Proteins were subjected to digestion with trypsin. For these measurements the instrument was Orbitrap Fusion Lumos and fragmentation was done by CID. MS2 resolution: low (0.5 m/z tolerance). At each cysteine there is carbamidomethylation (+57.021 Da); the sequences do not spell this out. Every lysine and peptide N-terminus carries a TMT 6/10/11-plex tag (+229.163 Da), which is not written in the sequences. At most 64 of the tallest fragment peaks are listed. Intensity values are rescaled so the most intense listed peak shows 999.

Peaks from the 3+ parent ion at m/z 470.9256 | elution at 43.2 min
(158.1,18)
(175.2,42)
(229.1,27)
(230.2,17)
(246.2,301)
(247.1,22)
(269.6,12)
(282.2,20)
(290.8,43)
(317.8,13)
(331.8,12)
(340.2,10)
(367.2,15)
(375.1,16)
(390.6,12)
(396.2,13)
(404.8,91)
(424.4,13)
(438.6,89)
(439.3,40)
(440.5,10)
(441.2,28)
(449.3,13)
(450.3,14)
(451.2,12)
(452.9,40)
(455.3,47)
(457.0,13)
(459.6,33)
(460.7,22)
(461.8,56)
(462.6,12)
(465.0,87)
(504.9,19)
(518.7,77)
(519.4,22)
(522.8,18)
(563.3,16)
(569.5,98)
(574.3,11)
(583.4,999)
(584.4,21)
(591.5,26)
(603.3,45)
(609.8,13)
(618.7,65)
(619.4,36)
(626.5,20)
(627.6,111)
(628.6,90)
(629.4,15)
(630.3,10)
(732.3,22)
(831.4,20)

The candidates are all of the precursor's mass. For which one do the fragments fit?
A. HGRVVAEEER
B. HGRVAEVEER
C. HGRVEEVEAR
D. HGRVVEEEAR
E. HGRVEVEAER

The answer is C, HGRVEEVEAR. Matched b and y ions per candidate: 9 for A, 10 for B, 15 for C, 13 for D and 13 for E.

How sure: high, 99%
Peak assignments: 583.4 is b8^2 | 246.2 is y2 | 404.8 is b5^2 | 465.0 is precursor-18^3 | 518.7 is b7^2 | 603.3 is y5 | 290.8 is b3^2 | 175.2 is y1 | 229.1 is y2-17 | 732.3 is y6